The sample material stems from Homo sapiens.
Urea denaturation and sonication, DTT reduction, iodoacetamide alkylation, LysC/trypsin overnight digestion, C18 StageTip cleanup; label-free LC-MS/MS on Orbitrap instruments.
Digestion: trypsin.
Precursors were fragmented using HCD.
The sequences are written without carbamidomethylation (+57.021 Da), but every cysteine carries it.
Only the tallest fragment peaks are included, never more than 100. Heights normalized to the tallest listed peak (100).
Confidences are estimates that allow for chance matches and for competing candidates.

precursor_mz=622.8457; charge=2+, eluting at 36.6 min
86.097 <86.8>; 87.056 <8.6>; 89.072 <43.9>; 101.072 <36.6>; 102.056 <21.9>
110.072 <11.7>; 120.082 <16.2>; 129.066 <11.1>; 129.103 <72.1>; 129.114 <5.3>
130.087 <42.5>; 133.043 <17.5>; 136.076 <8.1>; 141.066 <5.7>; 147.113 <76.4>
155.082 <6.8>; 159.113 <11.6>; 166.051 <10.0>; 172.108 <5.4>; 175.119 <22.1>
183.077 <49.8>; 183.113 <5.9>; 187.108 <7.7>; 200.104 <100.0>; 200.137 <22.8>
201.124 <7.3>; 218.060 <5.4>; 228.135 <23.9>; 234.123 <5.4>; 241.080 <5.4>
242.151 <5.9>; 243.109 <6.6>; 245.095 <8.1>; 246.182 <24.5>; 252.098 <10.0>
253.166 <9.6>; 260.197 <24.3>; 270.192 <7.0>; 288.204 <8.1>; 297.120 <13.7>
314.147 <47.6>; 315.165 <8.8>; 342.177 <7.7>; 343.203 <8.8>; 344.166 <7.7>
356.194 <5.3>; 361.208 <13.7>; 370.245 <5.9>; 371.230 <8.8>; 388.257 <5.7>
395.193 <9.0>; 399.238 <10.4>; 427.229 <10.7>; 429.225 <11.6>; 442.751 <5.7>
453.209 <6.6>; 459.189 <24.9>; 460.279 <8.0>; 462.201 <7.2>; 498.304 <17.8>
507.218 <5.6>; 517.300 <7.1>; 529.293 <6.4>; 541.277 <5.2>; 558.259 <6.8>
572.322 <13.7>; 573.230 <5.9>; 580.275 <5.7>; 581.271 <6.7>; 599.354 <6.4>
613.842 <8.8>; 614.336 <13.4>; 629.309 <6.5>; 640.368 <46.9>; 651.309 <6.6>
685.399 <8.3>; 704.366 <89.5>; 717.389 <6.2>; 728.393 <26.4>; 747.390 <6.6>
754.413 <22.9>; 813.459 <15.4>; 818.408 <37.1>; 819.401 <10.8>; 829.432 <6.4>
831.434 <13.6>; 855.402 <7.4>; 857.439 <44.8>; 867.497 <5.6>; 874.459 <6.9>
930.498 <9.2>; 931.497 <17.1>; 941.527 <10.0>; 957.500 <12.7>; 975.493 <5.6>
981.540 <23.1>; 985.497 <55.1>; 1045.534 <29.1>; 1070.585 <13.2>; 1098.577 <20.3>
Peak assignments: imm. L/I at 86.097, y1 at 147.113, y1-H2O at 129.103, b8 at 985.497, b7 at 857.439, y1-NH3 at 130.087, imm. Q at 101.072, b6 at 728.393, y2 at 260.197, imm. E at 102.056, b9 at 1098.577, b4 at 498.304, precursor-NH3^2 at 614.336, a9 at 1070.585, y8-H2O at 957.500, b7^2 at 429.225, b2-NH3 at 253.166, y5-NH3^2 at 315.165, precursor-H2O^2 at 613.842, y3-NH3 at 371.230, y4 at 517.300, b2 at 270.192, y6 at 747.390, y5-NH3 at 629.309, b5 at 599.354, y3-H2O at 370.245, y3 at 388.257, y8 at 975.493, imm. R at 129.114, b9-NH3^2 at 541.277
ID: IRLDTEEQLK - 0.99
Modified residues: none
Formula: C53H93N15O19
Calculated monoisotopic mass: 1243.6772 Da
Precursor error: -0.3 ppm
Matched intensity: 38%
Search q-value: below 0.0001
Protein match: Polyribonucleotide nucleotidyltransferase 1, mitochondrial (PNPT1, Q8TCS8)
Residues: 316-325
Taxon: Homo sapiens
Observed mass: 1243.677 Da
Residues the ladder does not order: I1-R2, L3-D4
Likely co-fragmented peptide: AQNLNPM[Oxidation]VDVK, 2+, precursor 622.82. Ions: b2 at 200.104, y2 at 246.182, b3 at 314.147, y3 at 361.208, b4 at 427.229, y4 at 460.279, y6 at 704.366, y7 at 818.408, y8 at 931.497, y9 at 1045.534